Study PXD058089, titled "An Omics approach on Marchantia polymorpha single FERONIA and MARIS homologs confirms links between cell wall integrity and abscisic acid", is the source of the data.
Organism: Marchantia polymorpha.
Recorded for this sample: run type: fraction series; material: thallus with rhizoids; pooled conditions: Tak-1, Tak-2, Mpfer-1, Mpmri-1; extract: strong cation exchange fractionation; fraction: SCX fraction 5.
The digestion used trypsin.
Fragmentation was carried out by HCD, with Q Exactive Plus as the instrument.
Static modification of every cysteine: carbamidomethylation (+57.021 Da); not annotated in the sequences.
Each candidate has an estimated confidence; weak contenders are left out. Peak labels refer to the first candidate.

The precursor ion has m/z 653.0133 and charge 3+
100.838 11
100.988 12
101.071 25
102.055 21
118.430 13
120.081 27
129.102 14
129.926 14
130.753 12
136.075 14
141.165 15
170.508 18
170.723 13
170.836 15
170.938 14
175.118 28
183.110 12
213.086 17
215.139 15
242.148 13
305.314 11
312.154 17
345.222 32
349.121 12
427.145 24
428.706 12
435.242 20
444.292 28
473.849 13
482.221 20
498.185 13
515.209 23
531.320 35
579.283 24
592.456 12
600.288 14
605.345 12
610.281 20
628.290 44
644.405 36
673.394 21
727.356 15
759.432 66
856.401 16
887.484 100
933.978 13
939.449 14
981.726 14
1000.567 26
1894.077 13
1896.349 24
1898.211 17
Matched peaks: 101.071: a1, 102.055: immonium E, 175.118: y1, 215.139: internal TL, 242.148: internal LQ, 345.222: y3, 427.145: b4-NH3, 435.242: y8-H2O 2+, 444.292: y4, 498.185: b5-NH3, 515.209: b5, 531.320: y5, 610.281: b6-H2O, 628.290: b6, 644.405: y6, 727.356: b7, 759.432: y7, 856.401: b8, 887.484: y8, 1000.567: y9
Best hit: QEDAAIVETLQDLSVGLR
Estimated confidence: 0.99
Other possibilities: none in contention
Mods: none | Elemental formula: C83H141N23O31 | Mass error: +0.9 ppm | Share of listed intensity explained: 55% | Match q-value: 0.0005 | Observed mass: 1956.018 Da | Order taken from the database: Q1-A5, G16-L17